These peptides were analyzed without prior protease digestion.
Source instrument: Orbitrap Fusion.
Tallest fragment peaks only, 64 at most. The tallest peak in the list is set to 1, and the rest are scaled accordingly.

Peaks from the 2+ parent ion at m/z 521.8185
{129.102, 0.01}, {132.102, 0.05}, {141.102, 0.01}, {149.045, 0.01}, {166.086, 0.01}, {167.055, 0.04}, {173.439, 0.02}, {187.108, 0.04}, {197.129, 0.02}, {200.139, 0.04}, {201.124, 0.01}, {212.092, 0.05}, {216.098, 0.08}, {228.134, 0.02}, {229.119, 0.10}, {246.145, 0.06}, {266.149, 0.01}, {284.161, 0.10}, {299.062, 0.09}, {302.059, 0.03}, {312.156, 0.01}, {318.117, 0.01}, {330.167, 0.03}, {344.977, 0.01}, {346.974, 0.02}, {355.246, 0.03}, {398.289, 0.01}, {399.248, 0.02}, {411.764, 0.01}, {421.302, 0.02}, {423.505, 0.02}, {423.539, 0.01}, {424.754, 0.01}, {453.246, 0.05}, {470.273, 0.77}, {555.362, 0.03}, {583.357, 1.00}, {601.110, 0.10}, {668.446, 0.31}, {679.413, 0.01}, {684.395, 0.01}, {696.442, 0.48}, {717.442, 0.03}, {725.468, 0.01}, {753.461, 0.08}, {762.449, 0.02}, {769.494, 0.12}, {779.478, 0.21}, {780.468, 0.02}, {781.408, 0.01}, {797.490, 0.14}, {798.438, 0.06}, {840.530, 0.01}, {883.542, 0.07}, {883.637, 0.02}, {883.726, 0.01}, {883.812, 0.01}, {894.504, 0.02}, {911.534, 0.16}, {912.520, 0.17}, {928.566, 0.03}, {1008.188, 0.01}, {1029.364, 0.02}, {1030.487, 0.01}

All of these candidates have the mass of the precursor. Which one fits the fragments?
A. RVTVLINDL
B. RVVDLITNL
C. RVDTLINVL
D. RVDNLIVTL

Option B, RVVDLITNL. b and y ions with a match: 2 for A, 9 for B, 2 for C and 2 for D.

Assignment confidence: 99%
Fragment annotation: 132.10 [y1], 216.10 [internal TN], 228.13 [y2-H2O], 229.12 [y2-NH3], 246.15 [y2], 330.17 [y3-NH3], 355.25 [b3], 399.25 [b7 2+], 453.25 [b4-NH3], 470.27 [b4], 555.36 [a5], 583.36 [b5], 668.45 [a6], 679.41 [b6-NH3], 696.44 [b6], 769.49 [a7], 779.48 [b7-H2O], 780.47 [b7-NH3], 797.49 [b7], 883.54 [a8], 894.50 [b8-NH3], 911.53 [b8]